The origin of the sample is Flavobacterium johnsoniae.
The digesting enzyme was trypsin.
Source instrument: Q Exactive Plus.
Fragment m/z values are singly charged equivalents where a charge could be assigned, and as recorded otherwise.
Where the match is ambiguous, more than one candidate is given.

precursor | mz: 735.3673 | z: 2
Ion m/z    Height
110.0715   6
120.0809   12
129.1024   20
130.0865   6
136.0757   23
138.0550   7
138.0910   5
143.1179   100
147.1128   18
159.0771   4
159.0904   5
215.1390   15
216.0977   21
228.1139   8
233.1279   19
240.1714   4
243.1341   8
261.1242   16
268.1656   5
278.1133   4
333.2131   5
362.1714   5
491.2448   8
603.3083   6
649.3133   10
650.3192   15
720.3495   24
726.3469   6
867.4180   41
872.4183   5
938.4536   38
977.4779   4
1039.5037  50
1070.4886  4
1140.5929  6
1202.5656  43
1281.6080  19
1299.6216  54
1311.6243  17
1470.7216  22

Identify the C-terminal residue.
Lysine, symbol K.

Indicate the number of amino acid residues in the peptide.
13 residues in total.

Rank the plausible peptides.
[+57.0215]-LPYTAFANSDSVK (0.85) / something else (0.15)

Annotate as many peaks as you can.
143.1179 = a1+; 1299.6216 = y12+; 1039.5037 = y10+; 1202.5656 = y11+; 867.4180 = y8+; 938.4536 = y9+; 720.3495 = y7+; 136.0757 = imm Y; 129.1024 = y1-H2O+; 233.1279 = PY-CO internal; 1281.6080 = y12-H2O+; 147.1128 = y1+; 261.1242 = PY internal; 650.3192 = y12++; 120.0809 = imm F; 649.3133 = y6+; 603.3083 = b5+; 130.0865 = y1-NH3+; 333.2131 = y3+; 268.1656 = b2+; 362.1714 = PYT internal; 240.1714 = a2+

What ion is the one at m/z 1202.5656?
The peak at m/z 1202.5656 is assigned to y11+, which represents the last 11 residues (YTAFANSDSVK), charge 1+.